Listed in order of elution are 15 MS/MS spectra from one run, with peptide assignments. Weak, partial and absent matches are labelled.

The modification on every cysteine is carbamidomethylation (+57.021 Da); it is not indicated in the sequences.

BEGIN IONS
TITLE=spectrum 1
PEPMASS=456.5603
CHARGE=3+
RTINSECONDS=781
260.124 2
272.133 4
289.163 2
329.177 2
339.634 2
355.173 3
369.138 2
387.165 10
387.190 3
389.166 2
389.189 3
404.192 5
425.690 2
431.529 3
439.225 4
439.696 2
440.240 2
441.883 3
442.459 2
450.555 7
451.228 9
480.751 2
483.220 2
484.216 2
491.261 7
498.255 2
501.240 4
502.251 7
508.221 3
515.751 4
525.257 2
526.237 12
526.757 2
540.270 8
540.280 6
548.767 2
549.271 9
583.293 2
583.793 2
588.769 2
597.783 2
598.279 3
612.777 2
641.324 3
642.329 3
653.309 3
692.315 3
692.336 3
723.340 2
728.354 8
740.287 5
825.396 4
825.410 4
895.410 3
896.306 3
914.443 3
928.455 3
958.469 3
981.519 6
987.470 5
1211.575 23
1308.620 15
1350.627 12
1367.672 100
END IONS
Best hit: RDDRPSTTTYR, 99%
Modified residues: none
Explained intensity: 59%
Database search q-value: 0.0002
Peak assignments: 272.13 (b2), 355.17 (b6-18^2), 387.17 (b3), 387.19 (int. PSTT), 439.23 (y3), 450.56 (p-18^3), 484.22 (int. DDRP), 491.26 (y8^2), 515.75 (b9^2), 525.26 (b4-18), 526.24 (b4-17), 540.27 (y9-17^2), 540.28 (y4), 548.77 (y9^2), 588.77 (b10-17^2), 597.78 (y10-17^2), 641.32 (y5), 728.35 (y6), 825.41 (y7), 981.52 (y8), 1211.58 (y10), 1367.67 (p)

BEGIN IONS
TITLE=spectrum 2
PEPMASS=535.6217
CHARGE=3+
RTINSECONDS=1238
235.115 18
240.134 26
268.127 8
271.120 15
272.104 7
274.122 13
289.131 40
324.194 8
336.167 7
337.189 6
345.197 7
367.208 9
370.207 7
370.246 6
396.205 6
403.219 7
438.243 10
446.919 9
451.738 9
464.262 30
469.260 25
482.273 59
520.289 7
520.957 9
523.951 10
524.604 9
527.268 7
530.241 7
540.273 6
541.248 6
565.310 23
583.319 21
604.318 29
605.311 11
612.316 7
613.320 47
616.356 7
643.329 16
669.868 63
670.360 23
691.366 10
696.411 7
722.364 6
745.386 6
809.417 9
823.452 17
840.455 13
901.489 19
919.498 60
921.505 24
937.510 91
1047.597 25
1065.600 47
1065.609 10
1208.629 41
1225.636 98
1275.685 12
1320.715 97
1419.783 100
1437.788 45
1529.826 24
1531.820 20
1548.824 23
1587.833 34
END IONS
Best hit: none found

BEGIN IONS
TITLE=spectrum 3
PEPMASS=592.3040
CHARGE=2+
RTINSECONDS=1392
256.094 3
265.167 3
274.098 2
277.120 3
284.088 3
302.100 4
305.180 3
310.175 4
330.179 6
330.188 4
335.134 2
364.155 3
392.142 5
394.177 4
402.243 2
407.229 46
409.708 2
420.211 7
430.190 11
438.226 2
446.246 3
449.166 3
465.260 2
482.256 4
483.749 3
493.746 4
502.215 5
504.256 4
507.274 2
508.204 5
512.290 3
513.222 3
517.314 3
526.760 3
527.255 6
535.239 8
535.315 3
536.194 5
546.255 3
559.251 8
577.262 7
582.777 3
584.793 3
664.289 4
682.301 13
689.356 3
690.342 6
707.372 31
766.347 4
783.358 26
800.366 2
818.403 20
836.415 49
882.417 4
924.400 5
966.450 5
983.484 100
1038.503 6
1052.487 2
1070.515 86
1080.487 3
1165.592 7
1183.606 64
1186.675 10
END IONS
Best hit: ISFEDGKPYK, 99%
Modified residues: none
Explained intensity: 69%
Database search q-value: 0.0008
Peak assignments: 277.12 (int. FE), 284.09 (int. EDG-18), 302.10 (int. EDG), 310.18 (y2), 330.18 (b3-18), 392.14 (int. FED), 407.23 (y3), 409.71 (y7-18^2), 430.19 (int. EDGK), 449.17 (int. FEDG), 517.31 (y4-18), 526.76 (y9-18^2), 689.36 (y6-18), 690.34 (y6-17), 707.37 (y6), 818.40 (y7-18), 836.42 (y7), 966.45 (y8-17), 983.48 (y8), 1070.52 (y9), 1183.61 (p)

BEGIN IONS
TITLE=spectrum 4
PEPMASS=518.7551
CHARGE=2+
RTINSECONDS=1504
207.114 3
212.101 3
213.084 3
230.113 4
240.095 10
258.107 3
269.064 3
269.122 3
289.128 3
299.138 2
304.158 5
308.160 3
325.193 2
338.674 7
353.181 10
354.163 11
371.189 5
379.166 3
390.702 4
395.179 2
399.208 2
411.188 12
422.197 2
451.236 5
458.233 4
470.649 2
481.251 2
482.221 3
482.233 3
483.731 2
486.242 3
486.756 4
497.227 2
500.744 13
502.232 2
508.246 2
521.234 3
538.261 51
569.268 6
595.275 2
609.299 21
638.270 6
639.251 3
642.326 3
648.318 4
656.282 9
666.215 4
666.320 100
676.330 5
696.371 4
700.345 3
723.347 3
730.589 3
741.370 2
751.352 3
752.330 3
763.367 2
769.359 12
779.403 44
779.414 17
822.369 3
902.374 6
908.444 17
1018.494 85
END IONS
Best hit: QELGASFER, 99%
Modified residues: none
Explained intensity: 52%
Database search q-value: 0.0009
Peak assignments: 230.11 (a2), 240.10 (b2-18), 258.11 (b2), 304.16 (y2), 353.18 (b3-18), 354.16 (b3-17), 371.19 (b3), 411.19 (b4-17), 482.22 (b5-17), 521.23 (y4-17), 538.26 (y4), 609.30 (y5), 666.32 (y6), 779.40 (y7), 908.44 (y8)

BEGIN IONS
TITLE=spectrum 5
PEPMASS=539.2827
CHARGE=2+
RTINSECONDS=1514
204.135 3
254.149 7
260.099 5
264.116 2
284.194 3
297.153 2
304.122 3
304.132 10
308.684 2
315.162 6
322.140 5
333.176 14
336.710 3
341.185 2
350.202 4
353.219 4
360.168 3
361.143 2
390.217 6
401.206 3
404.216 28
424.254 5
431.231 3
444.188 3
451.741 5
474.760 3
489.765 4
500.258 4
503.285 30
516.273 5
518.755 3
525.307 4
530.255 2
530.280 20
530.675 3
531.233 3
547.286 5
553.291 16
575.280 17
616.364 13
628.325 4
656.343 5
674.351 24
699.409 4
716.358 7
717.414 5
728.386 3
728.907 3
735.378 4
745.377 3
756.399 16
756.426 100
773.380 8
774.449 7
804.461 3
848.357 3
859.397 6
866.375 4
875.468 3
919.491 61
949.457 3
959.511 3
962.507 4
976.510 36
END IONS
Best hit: TGYGT(-h2o)LVAEGK, 65%; alternatively anything else, 35%
Peak assignments: 204.14 (y2), 254.15 (int. GT(-h2o)L), 284.19 (int. LVA), 304.13 (b3-18), 308.68 (y6^2), 315.16 (y3-18), 322.14 (b3), 333.18 (y3), 350.20 (y7^2), 353.22 (int. GT(-h2o)LV), 404.22 (y4), 444.19 (b5-18), 451.74 (y9-17^2), 503.29 (y5), 530.28 (p-18^2), 547.29 (a6), 575.28 (b6), 616.36 (y6), 656.34 (b7-18), 674.35 (b7), 699.41 (y7), 745.38 (b8), 756.43 (y8), 919.49 (y9), 976.51 (y10)

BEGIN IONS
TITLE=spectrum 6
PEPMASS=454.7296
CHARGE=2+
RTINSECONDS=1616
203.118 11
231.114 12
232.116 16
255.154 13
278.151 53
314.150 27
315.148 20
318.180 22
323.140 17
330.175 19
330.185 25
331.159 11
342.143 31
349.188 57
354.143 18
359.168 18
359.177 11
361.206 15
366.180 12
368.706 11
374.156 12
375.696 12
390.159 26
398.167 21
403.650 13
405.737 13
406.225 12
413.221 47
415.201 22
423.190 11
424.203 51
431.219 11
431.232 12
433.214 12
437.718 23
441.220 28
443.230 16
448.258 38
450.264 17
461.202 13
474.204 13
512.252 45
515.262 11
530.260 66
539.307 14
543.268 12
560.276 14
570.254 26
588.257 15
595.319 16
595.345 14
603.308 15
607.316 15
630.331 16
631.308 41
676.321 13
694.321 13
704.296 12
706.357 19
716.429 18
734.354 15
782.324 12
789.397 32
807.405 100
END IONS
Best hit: TET(-h2o)FVAMK, 60%; alternatively TE(-h2o)TFVAMK, 25%; alternatively anything else, 15%
The peaks do not settle the modification site.
Peak assignments, assuming the first: 278.15 (y2), 318.18 (int. FVA), 349.19 (y3), 431.23 (y4-17), 448.26 (y4), 461.20 (b4), 560.28 (b5), 595.32 (y5), 603.31 (a6), 631.31 (b6), 789.40 (y7-18), 807.41 (y7)

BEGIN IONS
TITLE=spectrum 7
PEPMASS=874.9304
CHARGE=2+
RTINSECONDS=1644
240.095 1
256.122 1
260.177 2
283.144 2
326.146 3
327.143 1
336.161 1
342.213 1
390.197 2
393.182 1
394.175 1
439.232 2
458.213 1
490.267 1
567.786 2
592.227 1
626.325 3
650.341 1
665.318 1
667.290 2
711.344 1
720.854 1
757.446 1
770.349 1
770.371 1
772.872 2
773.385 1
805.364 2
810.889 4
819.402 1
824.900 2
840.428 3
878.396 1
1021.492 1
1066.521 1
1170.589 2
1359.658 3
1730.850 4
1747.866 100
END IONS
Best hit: LPGGNPEQSIEHVDAGK picked at isotope +1, 55%; alternatively LPGGNPEQ(deam)SIEHVDAGK, 5%; alternatively anything else, 40%
Deamidation and a 13C precursor both add about 1 Da.
Peak assignments, assuming the first: 390.20 (y4), 439.23 (b5), 626.33 (y6), 665.32 (b7), 772.87 (b15^2), 1066.52 (y10-17), 1747.87 (p)

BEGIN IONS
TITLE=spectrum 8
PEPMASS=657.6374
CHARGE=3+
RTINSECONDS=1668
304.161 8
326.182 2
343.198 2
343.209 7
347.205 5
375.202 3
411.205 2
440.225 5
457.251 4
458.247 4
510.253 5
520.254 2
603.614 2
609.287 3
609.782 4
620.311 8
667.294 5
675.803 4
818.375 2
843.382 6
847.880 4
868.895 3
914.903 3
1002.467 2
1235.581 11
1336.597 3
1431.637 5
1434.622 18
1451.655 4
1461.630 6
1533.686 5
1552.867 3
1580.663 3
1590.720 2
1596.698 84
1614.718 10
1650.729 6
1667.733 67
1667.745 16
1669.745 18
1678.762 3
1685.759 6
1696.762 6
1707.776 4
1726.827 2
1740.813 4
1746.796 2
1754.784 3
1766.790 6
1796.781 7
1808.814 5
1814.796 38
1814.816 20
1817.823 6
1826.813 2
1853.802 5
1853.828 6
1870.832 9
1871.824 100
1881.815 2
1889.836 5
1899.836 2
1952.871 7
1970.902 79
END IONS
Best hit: unknown

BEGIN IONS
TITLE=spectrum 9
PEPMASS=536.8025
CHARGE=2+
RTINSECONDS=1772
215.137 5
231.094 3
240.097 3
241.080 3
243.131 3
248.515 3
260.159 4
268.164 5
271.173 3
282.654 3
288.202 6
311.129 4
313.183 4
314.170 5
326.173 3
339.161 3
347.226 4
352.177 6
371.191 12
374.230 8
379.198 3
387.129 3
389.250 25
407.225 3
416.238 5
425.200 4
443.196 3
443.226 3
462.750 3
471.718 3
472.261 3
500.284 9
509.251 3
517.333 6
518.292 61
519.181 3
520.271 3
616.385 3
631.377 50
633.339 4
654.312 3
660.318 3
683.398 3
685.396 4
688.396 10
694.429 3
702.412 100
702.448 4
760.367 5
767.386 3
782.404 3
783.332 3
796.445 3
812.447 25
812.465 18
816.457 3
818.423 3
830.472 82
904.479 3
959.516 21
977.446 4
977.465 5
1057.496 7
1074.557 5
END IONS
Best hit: LEQALETLR, 99%
Modified residues: none
Explained intensity: 67%
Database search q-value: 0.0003
Peak assignments: 215.14 (a2), 243.13 (b2), 271.17 (y2-17), 288.20 (y2), 314.17 (int. ALE), 371.19 (b3), 389.25 (y3), 407.23 (y7-17^2), 425.20 (b4-17), 500.28 (y4-18), 518.29 (y4), 631.38 (y5), 702.41 (y6), 767.39 (b7-18), 812.47 (y7-18), 830.47 (y7), 959.52 (y8)

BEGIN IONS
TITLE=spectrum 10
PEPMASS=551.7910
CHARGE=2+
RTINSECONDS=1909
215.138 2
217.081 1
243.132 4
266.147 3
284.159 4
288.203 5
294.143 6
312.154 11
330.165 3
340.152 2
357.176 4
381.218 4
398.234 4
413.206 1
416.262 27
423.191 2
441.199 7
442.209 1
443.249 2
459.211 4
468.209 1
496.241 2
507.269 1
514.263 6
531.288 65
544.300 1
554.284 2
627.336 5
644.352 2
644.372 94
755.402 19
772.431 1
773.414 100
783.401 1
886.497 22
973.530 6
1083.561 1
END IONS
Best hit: ESIELDQIR, 99%
Modified residues: none
Explained intensity: 91%
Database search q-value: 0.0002
Peak assignments: 215.14 (int. IE-28), 217.08 (b2), 243.13 (int. IE), 266.15 (y4^2), 288.20 (y2), 312.15 (b3-18), 330.17 (b3), 357.18 (int. LDQ), 416.26 (y3), 441.20 (b4-18), 443.25 (int. SIEL), 459.21 (b4), 514.26 (y4-17), 531.29 (y4), 554.28 (b5-18), 644.37 (y5), 755.40 (y6-18), 773.41 (y6), 886.50 (y7), 973.53 (y8)

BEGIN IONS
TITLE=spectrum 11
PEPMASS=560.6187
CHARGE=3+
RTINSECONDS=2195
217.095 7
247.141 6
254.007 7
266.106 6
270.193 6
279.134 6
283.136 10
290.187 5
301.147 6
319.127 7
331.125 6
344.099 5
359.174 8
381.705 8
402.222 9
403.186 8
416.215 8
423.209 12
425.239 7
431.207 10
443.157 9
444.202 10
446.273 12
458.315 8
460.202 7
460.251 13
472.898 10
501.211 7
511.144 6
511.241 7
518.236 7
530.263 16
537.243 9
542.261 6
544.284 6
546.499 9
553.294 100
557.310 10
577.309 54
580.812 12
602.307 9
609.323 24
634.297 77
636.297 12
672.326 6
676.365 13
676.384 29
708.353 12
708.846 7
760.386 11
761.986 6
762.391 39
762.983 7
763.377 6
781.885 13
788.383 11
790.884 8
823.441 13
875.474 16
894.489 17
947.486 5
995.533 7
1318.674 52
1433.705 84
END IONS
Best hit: VFDTGGLDIKPSSGMR, 99%
Modified residues: none
Explained intensity: 40%
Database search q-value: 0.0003
Peak assignments: 217.10 (y4-17^2), 247.14 (b2), 331.13 (int. DTGG), 537.24 (y5), 580.81 (y11^2), 609.32 (y12^2), 634.30 (y6), 672.33 (b7-18), 708.35 (y14-18^2), 708.85 (y14-17^2), 762.39 (y7), 781.89 (y15-18^2), 790.88 (y15^2), 875.47 (y8), 1318.67 (y13), 1433.71 (y14)

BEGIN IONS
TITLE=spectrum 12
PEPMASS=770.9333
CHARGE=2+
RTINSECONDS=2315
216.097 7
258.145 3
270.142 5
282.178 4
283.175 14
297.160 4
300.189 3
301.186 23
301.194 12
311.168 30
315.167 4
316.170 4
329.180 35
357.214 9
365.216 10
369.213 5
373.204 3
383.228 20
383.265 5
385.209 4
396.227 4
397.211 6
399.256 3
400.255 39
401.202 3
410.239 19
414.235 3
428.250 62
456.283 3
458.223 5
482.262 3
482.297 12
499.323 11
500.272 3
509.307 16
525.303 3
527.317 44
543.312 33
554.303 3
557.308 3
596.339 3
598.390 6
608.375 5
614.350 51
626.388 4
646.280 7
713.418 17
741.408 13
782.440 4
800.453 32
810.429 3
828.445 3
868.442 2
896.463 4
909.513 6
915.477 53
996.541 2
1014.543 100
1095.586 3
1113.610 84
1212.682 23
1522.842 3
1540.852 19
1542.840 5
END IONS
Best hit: AGSLVVVDSVALT(-h2o)EAK, 90%
Modified residues: dehydration on T13
Explained intensity: 83%
Peak assignments: 216.10 (b3), 258.15 (int. GSL), 282.18 (int. SLV-18), 300.19 (int. SLV), 301.19 (a4), 311.17 (b4-18), 329.18 (b4), 357.21 (int. GSLV), 399.26 (int. SLVV), 400.26 (a5), 401.20 (int. VVDS), 410.24 (b5-18), 428.25 (b5), 499.32 (a6), 509.31 (b6-18), 525.30 (y5-18), 527.32 (b6), 543.31 (y5), 557.31 (y11^2), 596.34 (y6-18), 598.39 (a7), 608.38 (b7-18), 614.35 (y6), 626.39 (b7), 713.42 (y7), 741.41 (b8), 782.44 (y8-18), 800.45 (y8), 810.43 (b9-18), 828.45 (b9), 915.48 (y9), 996.54 (y10-18), 1014.54 (y10), 1113.61 (y11), 1212.68 (y12), 1540.85 (p)

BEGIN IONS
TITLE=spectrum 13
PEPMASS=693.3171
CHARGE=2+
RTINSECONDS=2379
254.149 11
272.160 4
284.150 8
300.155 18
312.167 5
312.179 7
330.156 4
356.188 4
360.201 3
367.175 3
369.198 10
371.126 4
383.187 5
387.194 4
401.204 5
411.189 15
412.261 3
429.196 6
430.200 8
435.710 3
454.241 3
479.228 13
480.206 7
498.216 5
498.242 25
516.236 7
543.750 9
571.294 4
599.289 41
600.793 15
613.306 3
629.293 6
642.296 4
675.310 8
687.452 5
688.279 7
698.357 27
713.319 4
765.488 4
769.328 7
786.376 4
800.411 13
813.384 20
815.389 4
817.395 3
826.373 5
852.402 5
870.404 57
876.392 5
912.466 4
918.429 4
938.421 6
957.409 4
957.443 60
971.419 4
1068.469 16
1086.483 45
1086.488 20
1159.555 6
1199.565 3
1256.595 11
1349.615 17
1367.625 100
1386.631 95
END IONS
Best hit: EGIESGDVTEGHR, 99%
Modified residues: none
Explained intensity: 50%
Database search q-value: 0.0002
Peak assignments: 272.16 (a3), 300.16 (b3), 312.18 (y2), 369.20 (y3), 401.20 (a4), 411.19 (b4-18), 429.20 (b4), 435.71 (y8^2), 479.23 (y9^2), 498.22 (b5-18), 498.24 (y4), 516.24 (b5), 543.75 (y10^2), 599.29 (y5), 688.28 (b7), 698.36 (y6), 769.33 (b8-18), 813.38 (y7), 852.40 (y8-18), 870.40 (y8), 957.44 (y9), 1068.47 (y10-18), 1086.48 (y10), 1199.57 (y11), 1256.60 (y12)

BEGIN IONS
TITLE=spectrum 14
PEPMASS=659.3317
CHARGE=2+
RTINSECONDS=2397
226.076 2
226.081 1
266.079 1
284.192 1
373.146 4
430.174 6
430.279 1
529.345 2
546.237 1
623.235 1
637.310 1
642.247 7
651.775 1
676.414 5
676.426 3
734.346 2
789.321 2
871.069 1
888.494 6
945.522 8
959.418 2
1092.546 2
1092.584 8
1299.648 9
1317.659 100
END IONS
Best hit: QD(-h2o)FGPDFVALAR, 90%
Modified residues: dehydration on D2
Explained intensity: 85%
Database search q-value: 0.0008
Peak assignments: 226.08 (b2), 373.15 (b3), 430.17 (b4), 430.28 (y4), 529.35 (y5), 642.25 (b6), 676.41 (y6), 789.32 (b7), 888.49 (y8), 945.52 (y9), 959.42 (b9), 1092.58 (y10), 1317.66 (p)

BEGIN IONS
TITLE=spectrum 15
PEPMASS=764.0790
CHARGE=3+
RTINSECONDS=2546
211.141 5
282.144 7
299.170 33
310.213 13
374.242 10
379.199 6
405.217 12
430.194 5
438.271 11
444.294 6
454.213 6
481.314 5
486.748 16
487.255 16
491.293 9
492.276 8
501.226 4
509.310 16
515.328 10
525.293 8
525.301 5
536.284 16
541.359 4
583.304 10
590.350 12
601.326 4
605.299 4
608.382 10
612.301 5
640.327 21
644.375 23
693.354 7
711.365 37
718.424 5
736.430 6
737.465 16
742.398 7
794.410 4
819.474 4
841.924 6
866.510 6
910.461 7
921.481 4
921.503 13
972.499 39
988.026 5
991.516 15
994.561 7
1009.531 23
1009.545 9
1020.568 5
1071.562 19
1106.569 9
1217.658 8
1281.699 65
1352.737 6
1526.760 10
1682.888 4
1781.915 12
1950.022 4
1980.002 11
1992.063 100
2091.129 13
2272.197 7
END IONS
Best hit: QAVPLVQSDAPLVGT(-h2o)GMEAVVAR, 85%; alternatively anything else, 15%
Modified residues: dehydration on T15
Explained intensity: 67%
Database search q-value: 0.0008
Peak assignments: 282.14 (b3-17), 299.17 (b3), 310.21 (int. VPL), 379.20 (b4-17), 430.19 (int. VQSD), 438.27 (int. PLVQ), 444.29 (y4), 481.31 (a5), 486.75 (y10^2), 491.29 (b5-18), 492.28 (b5-17), 509.31 (b5), 515.33 (y5), 525.30 (int. PLVQS), 536.28 (y11^2), 608.38 (b6), 640.33 (int. PLVQSD), 644.38 (y6), 718.42 (b7-18), 736.43 (b7), 841.92 (y17^2), 921.48 (b9-17), 972.50 (y10), 988.03 (y20-17^2), 991.52 (b10-18), 1009.53 (b10), 1071.56 (y11), 1106.57 (b11), 1281.70 (y13), 1352.74 (y14), 1781.92 (y18), 1992.06 (y20), 2091.13 (y21)

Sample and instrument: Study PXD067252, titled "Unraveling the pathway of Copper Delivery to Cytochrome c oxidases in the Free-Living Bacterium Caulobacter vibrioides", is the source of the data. Sample organism: Caulobacter vibrioides NA1000. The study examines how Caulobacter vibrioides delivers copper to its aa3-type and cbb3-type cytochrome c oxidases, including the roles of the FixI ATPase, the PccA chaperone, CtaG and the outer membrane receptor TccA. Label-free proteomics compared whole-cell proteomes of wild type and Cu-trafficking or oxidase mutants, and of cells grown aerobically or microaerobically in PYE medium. Experimental condition: strain: NA1000; material: whole cells. Proteolysis was carried out with trypsin. Acquisition was done on timsTOF Pro.